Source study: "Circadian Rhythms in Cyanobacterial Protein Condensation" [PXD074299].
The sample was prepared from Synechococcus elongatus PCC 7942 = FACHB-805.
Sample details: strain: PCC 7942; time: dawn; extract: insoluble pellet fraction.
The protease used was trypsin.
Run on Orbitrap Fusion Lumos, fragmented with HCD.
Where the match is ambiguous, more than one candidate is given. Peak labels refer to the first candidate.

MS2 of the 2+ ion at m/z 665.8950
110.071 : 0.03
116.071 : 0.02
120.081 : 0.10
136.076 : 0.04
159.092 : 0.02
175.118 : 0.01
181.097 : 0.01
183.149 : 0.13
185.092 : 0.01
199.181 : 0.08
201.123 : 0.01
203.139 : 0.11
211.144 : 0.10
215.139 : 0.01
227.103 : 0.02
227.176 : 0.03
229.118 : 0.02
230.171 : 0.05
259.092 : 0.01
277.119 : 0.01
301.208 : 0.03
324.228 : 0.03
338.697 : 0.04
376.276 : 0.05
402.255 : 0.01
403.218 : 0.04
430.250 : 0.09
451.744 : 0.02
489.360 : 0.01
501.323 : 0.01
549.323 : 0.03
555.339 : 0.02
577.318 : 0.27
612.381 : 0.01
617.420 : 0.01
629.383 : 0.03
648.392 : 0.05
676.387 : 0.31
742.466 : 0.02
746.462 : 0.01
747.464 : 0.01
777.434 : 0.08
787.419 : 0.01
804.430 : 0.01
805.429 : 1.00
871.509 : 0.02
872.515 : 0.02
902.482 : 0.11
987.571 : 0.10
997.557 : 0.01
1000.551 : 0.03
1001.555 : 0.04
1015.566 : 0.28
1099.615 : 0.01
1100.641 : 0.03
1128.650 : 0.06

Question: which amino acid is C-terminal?
A (alanine).

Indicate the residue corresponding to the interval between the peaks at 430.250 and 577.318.
Observed 147.068, residue mass 147.068, matched to phenylalanine (F).

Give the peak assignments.
b5 = 805.429, b4 = 676.387, b7 = 1015.566, b3 = 577.318, int(PL-CO) = 183.149, b6 = 902.482, y2 = 203.139, immonium F = 120.081, int(PL) = 211.144, a7 = 987.571, b2 = 430.250, a5 = 777.434, int(LL-CO) = 199.181, b8 = 1128.650, whole tag = 230.171, a4 = 648.392, a3 = 549.323, b1 = 301.208, int(LL) = 227.176, int(PLL) = 324.228, a8 = 1100.641, int(VE) = 229.118, int(EP) = 227.103, int(EF) = 277.119, a2 = 402.255, int(VE-CO) = 201.123, b5-H2O = 787.419, b7-H2O = 997.557

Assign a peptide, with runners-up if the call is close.
[+229.1629]-AEFVEPLLLA (confident)

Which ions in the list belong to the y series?
y2.